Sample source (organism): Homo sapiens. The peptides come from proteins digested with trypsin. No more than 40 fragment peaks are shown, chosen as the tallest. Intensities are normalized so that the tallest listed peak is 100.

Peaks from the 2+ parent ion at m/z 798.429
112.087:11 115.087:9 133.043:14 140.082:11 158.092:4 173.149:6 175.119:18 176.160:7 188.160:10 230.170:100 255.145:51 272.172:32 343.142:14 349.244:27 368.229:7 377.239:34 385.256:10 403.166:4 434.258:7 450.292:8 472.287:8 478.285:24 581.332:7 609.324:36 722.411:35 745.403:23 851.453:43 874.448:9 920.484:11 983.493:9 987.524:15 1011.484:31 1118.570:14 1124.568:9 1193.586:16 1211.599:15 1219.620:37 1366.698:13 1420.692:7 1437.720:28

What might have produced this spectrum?
[TMT6plex]-FTMLEC[Carbamidomethyl]LSLPR (0.99)

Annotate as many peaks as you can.
y1 (175.119), y2 (272.172), y3 (385.256), y4 (472.287), y6 (745.403), y7 (874.448), y8 (987.524), y9 (1118.570), y10 (1219.620), b1 (377.239), b2 (478.285), b3 (609.324), b4 (722.411), b5 (851.453), b6 (1011.484), b7 (1124.568), b8 (1211.599), y1-NH3 (158.092), y2-NH3 (255.145), y3-NH3 (368.229), b8-H2O (1193.586), a1 (349.244), a2 (450.292), a3 (581.332), a6 (983.493), LEC[Carbamidomethyl] internal (403.166), immonium R-NH3 (112.087), immonium C(cam) (133.043), intact tag (230.170)

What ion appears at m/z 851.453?
The annotation at m/z 851.453 is b5, which stands for the first 5 residues (FTMLE), charge 1+.

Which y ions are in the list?
y1, y2, y3, y4, y6, y7, y8, y9 and y10.

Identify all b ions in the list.
b1, b2, b3, b4, b5, b6, b7 and b8.

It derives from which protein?
Ephrin type-B receptor 4 (EPHB4, P54760), residues 92 to 102.